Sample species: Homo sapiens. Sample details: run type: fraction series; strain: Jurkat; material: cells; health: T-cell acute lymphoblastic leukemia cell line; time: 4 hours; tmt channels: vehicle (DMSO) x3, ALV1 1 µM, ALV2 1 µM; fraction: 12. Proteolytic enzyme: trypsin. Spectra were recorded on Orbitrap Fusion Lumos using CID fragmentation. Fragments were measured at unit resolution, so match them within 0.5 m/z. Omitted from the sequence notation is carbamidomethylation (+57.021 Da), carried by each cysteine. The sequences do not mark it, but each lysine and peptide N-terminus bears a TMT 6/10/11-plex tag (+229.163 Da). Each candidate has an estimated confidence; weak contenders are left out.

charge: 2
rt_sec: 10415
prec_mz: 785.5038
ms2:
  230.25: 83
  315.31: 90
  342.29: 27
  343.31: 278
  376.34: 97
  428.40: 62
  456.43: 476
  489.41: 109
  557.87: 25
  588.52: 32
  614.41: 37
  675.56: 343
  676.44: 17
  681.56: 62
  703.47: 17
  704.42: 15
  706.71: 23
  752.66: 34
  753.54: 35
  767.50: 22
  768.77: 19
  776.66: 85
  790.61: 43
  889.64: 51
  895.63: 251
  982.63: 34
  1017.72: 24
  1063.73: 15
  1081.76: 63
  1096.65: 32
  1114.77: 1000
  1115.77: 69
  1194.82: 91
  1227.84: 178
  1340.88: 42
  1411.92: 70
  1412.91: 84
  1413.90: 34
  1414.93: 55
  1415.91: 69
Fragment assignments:
ion	m/z
y(1) +K	376.34
y(2) +L	489.41
y(3) +V	588.52
y(4) +S	675.56
y(5) +D	790.61
y(6) +V	889.64
y(7) +Q	1017.72
y(8) +P	1114.77
y(8)(2+)	557.87
y(9) +L	1227.84
y(9)(2+)	614.41
b(1) +L	343.31
b(2) +L	456.43
b(4) +PQ	681.56
b(6) +VD	895.63
b(7) +S	982.63
b(8) +V	1081.76
b(9) +L	1194.82
y(8)-18	1096.65
b(8)-18	1063.73
a(1)	315.31
a(2)	428.40
a(5)	752.66
precursor-18(2+)	776.66
y(4) iso1	676.44
y(8) iso1	1115.77
Rank 1: LLPQVDSVLK [0.99]
Modifications: only the fixed ones
Chemical formula: C67[13C]8H130N14[15N]2O19
Precursor mass error: +1.5 ppm
Species: Homo sapiens